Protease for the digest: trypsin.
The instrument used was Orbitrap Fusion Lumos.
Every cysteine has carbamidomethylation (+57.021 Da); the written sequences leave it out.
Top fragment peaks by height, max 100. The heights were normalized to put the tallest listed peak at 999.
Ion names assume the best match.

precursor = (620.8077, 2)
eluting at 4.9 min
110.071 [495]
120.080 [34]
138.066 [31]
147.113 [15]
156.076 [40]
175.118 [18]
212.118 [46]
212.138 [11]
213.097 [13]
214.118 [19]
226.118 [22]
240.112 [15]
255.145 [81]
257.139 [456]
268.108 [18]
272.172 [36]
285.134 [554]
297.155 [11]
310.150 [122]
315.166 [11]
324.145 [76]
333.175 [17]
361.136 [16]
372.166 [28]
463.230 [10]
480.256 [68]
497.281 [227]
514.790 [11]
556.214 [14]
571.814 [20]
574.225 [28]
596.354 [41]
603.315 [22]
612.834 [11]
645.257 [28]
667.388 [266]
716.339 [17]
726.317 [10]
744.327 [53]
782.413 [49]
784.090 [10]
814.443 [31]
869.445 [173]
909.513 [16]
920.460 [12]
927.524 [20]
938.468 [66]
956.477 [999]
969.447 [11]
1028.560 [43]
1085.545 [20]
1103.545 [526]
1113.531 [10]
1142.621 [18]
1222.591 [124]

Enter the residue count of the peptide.
It has 11 residues.

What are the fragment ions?
110.071 -> immonium H; 120.080 -> immonium F; 175.118 -> y1; 226.118 -> internal PQ; 255.145 -> y2-NH3; 257.139 -> a2; 272.172 -> y2; 285.134 -> b2; 361.136 -> internal SSDA; 372.166 -> b3; 480.256 -> y4-NH3; 497.281 -> y4; 556.214 -> b5-H2O; 574.225 -> b5; 596.354 -> y5; 645.257 -> b6; 667.388 -> y6; 716.339 -> a7; 726.317 -> b7-H2O; 744.327 -> b7; 782.413 -> y7; 869.445 -> y8; 938.468 -> y9-H2O; 956.477 -> y9; 969.447 -> b9; 1085.545 -> y10-H2O; 1103.545 -> y10

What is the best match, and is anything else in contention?
HFSSDAVPQPR
Confidence: 99%